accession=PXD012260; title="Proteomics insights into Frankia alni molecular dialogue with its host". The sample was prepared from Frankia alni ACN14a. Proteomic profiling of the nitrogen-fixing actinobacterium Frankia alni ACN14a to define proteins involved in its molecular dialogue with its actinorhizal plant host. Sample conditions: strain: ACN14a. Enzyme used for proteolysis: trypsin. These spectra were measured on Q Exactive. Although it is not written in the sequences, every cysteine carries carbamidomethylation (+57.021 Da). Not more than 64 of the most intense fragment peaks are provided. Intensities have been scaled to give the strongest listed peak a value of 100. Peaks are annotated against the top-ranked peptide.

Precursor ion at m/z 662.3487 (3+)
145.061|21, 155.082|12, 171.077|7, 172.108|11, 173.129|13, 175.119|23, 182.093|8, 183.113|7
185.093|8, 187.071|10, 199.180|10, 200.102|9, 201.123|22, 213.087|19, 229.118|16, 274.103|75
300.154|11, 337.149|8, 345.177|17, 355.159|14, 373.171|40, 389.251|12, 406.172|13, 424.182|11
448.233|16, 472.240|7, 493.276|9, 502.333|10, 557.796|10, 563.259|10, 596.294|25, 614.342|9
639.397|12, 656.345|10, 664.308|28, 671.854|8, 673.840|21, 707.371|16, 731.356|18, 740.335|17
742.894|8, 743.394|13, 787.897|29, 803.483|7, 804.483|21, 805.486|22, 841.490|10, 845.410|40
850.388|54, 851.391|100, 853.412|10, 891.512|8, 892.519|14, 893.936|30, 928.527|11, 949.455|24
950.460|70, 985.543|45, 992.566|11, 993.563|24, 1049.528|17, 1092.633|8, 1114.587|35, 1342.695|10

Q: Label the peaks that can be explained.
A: 172.108 = a(2); 175.119 = y(1); 182.093 = b(2)-H2O; 200.102 = b(2); 300.154 = int. LAD; 355.159 = b(4)-NH3; 389.251 = y(3); 493.276 = y(9)^2+; 502.333 = y(4); 557.796 = y(10)^2+; 614.342 = y(11)^2+; 639.397 = y(5); 656.345 = precursor-H2O^3+; 671.854 = y(12)^2+; 707.371 = y(13)^2+; 841.490 = y(7); 928.527 = y(8); 985.543 = y(9); 1114.587 = y(10); 1342.695 = y(12)

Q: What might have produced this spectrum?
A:
- QAATSLADIEGSTTHLTLR (confident, 99%)
Probably mixed in: SGEVVWTDLCR, charge 2, m/z 661.31; its peaks: 145.061 = b(2); 274.103 = b(3); 373.171 = b(4); 448.233 = y(3); 472.240 = b(5); 563.259 = y(4); 664.308 = y(5); 850.388 = y(6); 949.455 = y(7)